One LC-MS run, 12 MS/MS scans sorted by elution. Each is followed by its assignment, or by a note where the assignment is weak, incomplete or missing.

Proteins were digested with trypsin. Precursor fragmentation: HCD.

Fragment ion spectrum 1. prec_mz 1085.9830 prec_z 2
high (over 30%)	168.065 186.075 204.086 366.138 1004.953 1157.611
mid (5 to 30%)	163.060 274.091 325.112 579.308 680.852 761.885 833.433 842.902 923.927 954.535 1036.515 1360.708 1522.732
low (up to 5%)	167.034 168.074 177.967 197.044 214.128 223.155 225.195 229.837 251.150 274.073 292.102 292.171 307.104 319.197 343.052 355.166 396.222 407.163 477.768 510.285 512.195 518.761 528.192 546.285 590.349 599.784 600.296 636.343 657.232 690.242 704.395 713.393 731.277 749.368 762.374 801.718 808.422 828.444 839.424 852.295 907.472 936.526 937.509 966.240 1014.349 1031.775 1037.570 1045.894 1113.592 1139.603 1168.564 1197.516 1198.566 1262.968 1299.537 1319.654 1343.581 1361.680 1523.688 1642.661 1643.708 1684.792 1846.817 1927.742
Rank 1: HLNGTITAK plus an N-glycan near 1216 Da; its composition is open 90%
Neutral mass: 2169.951 Da
Peak labels: oxonium HexNAc 204.09, oxonium HexHexNAc 366.14, Y1 1157.61, oxonium HexNAc-2H2O 168.07, oxonium HexNAc-H2O 186.08, Y2^2+ 680.85, Y1^2+ 579.31, Y0 954.54, Y5^2+ 923.93, Y4^2+ 842.90, Y3 1522.73, Y4 1684.79, oxonium Hex2HexNAc 528.19, b2 251.15, a2 223.16, y3 319.20, y6 590.35, Y0^2+ 477.77, y7 704.40, b6 636.34, b8 808.42

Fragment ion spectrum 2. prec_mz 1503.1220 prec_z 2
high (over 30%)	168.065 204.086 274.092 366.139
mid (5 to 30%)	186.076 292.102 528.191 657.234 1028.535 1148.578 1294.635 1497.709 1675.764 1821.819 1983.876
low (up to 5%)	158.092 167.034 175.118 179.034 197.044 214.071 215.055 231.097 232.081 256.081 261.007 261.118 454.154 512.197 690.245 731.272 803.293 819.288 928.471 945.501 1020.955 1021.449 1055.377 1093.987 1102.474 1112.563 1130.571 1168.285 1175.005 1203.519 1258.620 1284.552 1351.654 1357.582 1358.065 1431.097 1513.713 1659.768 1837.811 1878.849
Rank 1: none found
Neutral mass: 3004.229 Da

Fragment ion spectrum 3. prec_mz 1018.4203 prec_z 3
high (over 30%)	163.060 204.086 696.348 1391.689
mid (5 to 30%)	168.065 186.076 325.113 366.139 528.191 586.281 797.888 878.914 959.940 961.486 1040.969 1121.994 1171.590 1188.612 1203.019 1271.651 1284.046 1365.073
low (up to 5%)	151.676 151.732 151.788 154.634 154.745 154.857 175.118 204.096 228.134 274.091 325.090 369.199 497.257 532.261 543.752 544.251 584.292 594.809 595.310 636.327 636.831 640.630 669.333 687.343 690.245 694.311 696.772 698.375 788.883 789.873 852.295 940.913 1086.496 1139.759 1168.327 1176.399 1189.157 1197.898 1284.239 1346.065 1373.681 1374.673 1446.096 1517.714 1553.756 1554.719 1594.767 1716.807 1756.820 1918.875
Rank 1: LN[Glycan:HexNAc2Hex9]YTLSQGHR 90%
Monoisotopic mass: 3052.2389 Da
Explained intensity: 58%
Cleavages seen: 5 of 9
Neutral mass: 3052.239 Da
Peak labels: oxonium HexNAc 204.09, Y1 1391.69, Y1^2+ 696.35, oxonium HexNAc-2H2O 168.07, Y2^2+ 797.89, oxonium HexHexNAc 366.14, Y3^2+ 878.91, Y4^2+ 959.94, oxonium HexNAc-H2O 186.08, Y5^2+ 1040.97, Y0 1188.61, Y3^3+ 586.28, y8 961.49, oxonium Hex2HexNAc 528.19, Y2^3+ 532.26, Y2 1594.77, y5 584.29, y1 175.12, Y0^2+ isotope 595.31, Y3 1756.82, Y0^2+ 594.81, Y4 1918.88, b2 228.13, y4 497.26, Y5^3+ 694.31, y3 369.20

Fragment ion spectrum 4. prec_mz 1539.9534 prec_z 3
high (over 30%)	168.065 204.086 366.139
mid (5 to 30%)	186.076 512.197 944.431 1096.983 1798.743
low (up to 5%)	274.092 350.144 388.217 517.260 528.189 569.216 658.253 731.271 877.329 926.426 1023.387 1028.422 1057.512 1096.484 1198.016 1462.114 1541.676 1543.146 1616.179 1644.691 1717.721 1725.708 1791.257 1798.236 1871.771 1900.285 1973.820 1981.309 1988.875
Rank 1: WNNTGC[Carbamidomethyl]QALPSQDEGPSK with an N-glycan of about 2629 Da, composition not settled 90%
Neutral mass: 4616.838 Da
Peak labels: oxonium HexNAc 204.09, oxonium HexHexNAc 366.14, oxonium HexNAc-2H2O 168.07, oxonium HexNAc-H2O 186.08, oxonium HexHexNAcFuc 512.20, y9 944.43, Y1^2+ isotope 1096.98, Y1^2+ 1096.48, y10 1057.51, oxonium Hex2HexNAc 528.19, b9-17 1028.42, y4 388.22, Y2^2+ 1198.02, y5 517.26, y9-18 926.43, Y0 1988.88

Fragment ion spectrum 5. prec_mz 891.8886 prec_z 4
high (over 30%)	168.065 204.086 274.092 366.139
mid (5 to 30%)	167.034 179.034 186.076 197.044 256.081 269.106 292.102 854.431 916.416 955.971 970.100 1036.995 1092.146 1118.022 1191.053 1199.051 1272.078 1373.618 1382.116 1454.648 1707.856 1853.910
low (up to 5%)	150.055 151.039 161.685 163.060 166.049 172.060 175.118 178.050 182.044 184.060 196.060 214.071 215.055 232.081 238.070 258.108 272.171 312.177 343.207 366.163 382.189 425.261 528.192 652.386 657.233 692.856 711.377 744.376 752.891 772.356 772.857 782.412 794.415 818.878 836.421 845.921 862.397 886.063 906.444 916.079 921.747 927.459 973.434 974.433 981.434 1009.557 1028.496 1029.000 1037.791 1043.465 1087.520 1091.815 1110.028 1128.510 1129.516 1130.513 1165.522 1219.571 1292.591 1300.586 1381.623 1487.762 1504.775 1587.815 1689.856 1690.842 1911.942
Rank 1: MHLN[Glycan:HexNAc4Hex5Fuc1NeuAc1]GSNVQVLHR 90%
Monoisotopic mass: 3563.5078 Da
Explained intensity: 67%
Cleavages seen: 7 of 12
Neutral mass: 3563.525 Da
Peak labels: oxonium HexNAc 204.09, oxonium NeuAc-H2O 274.09, oxonium HexHexNAc 366.14, oxonium HexNAc-2H2O 168.07, oxonium HexNAc-H2O 186.08, oxonium NeuAc 292.10, Y1 1707.86, Y1^2+ 854.43, Y4^2+ 1118.02, Y5^2+ 1199.05, Y1+Fuc 1853.91, b2 269.11, Y3^2+ 1037.00, Y2^2+ 955.97, oxonium Hex2HexNAc 528.19, oxonium HexHexNAcNeuAc 657.23, Y0^2+ 752.89, Y0 1504.78, Y1+Fuc^2+ 927.46, y1 175.12, b3 382.19, y9 1009.56, Y2+Fuc^2+ 1029.00, y3 425.26, y2 312.18, y5 652.39

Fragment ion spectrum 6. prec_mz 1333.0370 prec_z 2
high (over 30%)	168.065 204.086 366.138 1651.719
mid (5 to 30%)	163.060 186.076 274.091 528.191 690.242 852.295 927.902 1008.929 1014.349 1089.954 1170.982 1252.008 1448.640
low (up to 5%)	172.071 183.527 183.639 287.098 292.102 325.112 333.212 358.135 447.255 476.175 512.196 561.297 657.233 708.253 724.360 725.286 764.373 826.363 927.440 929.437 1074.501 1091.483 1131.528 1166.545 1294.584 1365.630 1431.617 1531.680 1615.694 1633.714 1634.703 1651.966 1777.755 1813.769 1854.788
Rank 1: NGDAYGFYNNSVK, glycosylated (about 1216 Da of glycan, composition uncertain) 90%
Neutral mass: 2664.059 Da
Peak labels: oxonium HexNAc 204.09, Y1 1651.72, oxonium HexNAc-2H2O 168.07, oxonium HexHexNAc 366.14, oxonium HexNAc-H2O 186.08, Y0 1448.64, oxonium Hex2HexNAc 528.19, Y5^2+ 1170.98, Y4^2+ 1089.95, Y2^2+ 927.90, Y3^2+ 1008.93, Y1^2+ 826.36, b3 287.10, b4 358.14, b2 172.07, y5 561.30, y4 447.26, y6 724.36, Y2 1854.79, y3 333.21, b7 725.29

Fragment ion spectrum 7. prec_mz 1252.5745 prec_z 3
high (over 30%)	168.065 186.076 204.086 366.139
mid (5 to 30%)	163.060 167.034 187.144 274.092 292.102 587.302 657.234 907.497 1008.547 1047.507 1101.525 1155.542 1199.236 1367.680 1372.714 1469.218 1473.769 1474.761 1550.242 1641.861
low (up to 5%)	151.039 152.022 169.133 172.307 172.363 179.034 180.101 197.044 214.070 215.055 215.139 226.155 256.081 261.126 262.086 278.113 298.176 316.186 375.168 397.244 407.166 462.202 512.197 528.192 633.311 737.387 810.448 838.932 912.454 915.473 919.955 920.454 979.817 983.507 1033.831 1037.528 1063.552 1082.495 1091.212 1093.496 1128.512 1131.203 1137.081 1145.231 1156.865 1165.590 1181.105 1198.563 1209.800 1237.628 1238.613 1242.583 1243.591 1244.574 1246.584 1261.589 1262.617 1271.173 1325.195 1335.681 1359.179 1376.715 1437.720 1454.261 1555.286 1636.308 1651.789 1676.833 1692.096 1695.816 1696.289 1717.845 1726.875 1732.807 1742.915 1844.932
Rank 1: IM[Oxidation]NSFGPSAATPAPPGVDTPPPSRPEK plus O-linked sugar of composition HexNAc2Hex2NeuAc1 (+1021.360 Da), site not determined 90%
Neutral mass: 3754.702 Da
Peak labels: oxonium HexNAc 204.09, oxonium HexNAc-H2O 186.08, oxonium HexHexNAc 366.14, oxonium HexNAc-2H2O 168.07, oxonium NeuAc-H2O 274.09, Y0^2+ 1367.68, oxonium NeuAc 292.10, Y1^2+ 1469.22, oxonium HexHexNAcNeuAc 657.23, y8 907.50, y9 1008.55, y14 isotope 1474.76, y14 1473.77, y16 1641.86, y14^2+ 737.39, oxonium Hex2HexNAc 528.19, b2 261.13, Y1^3+ 979.82, y23^2+ 1137.08, b11 1093.50, y25^2+ 1237.63, b13-17 1244.57, b4 462.20, b13 1261.59, y22^2+ 1063.55, y7 810.45, y13 1376.72, b3 375.17, y17 1742.92, internal-M[Oxidation]N 262.09

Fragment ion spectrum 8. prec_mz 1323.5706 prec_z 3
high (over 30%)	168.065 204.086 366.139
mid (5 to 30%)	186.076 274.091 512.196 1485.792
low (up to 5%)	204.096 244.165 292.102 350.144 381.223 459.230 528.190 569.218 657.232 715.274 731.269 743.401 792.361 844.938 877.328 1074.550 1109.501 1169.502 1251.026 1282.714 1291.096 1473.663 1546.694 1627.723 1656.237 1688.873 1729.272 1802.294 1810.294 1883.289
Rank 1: AEFNITLIHPK with an N-glycan of about 2686 Da, composition not settled 90%
Neutral mass: 3967.690 Da
Peak labels: oxonium HexNAc 204.09, oxonium HexHexNAc 366.14, oxonium HexNAc-2H2O 168.07, oxonium HexNAc-H2O 186.08, oxonium HexHexNAcFuc 512.20, Y1 1485.79, Y2 1688.87, oxonium Hex2HexNAc 528.19, y3 381.22, Y0 1282.71, Y2^2+ 844.94, y2 244.17, Y1^2+ 743.40

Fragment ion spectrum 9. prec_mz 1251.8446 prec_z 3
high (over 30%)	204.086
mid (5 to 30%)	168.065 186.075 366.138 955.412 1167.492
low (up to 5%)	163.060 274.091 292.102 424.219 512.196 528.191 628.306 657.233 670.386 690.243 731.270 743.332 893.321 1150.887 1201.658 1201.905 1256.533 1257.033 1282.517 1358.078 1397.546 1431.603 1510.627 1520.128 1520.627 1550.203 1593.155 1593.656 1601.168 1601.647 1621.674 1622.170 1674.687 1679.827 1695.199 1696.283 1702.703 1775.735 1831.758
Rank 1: NVTYGTYLDDPDPDDGFNYK with an N-glycan of about 1445 Da, composition not settled 90%
Neutral mass: 3752.512 Da
Peak labels: oxonium HexNAc 204.09, oxonium HexNAc-2H2O 168.07, oxonium HexNAc-H2O 186.08, oxonium HexHexNAc 366.14, y8 955.41, y10 1167.49, Y4^2+ isotope 1520.63, oxonium Hex2HexNAc 528.19, Y1^2+ isotope 1257.03, y5 628.31, Y4^2+ 1520.13, Y1^2+ 1256.53, y11 1282.52, y13 1510.63, Y2^2+ 1358.08, y12 1397.55, y6 743.33, oxonium HexHexNAcFuc 512.20, y16 1831.76, y3 424.22

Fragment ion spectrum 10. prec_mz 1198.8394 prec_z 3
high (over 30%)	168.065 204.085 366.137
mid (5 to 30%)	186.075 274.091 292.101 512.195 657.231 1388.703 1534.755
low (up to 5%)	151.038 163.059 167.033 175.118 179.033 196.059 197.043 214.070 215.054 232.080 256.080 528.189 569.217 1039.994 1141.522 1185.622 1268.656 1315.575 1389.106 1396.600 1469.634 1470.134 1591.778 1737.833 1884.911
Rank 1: unknown
Neutral mass: 3593.496 Da

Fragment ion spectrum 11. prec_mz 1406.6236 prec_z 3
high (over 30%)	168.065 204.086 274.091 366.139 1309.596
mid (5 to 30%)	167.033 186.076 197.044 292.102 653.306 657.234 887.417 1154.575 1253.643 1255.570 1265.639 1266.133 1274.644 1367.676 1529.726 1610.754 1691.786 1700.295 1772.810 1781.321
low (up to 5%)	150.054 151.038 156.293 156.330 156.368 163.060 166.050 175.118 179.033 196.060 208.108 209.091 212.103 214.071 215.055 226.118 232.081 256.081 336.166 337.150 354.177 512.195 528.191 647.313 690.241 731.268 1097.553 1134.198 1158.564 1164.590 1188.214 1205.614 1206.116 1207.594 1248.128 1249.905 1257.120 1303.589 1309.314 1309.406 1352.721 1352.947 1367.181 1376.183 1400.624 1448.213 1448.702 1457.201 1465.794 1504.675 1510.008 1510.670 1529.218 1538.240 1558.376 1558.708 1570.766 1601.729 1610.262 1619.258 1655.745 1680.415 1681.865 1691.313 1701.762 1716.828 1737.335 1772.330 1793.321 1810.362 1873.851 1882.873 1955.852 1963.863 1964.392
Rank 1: QPQPNVSELVVGPLPHPSYMR carrying about 1873 Da of N-glycan of unsettled composition 90%
Neutral mass: 4216.849 Da
Peak labels: oxonium HexNAc 204.09, oxonium HexHexNAc 366.14, oxonium HexNAc-2H2O 168.07, oxonium NeuAc-H2O 274.09, oxonium HexNAc-H2O 186.08, oxonium NeuAc 292.10, y10 1154.58, oxonium HexHexNAcNeuAc 657.23, y5 653.31, y7 887.42, Y1^2+ 1274.64, y11 1253.64, b2-18 208.11, y15 1681.87, b6-17 647.31, oxonium Hex2HexNAc 528.19, b3-17 337.15, y9 1097.55, Y5^2+ 1619.26, Y4^2+ 1538.24, y12 1352.72, b3 354.18, y13 1465.79, Y2^2+ 1376.18, y1 175.12, Y3^2+ 1457.20, b2-17 209.09, b2 226.12, internal-PN 212.10, b3-18 336.17

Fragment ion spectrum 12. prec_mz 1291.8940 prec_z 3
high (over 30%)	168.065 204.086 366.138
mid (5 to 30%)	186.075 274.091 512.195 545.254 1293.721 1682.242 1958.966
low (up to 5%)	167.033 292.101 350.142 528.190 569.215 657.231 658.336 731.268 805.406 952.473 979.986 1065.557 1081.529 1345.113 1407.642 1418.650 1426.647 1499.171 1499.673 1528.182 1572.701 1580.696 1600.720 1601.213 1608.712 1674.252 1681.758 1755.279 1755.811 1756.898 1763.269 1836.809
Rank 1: no confident match
Neutral mass: 3872.660 Da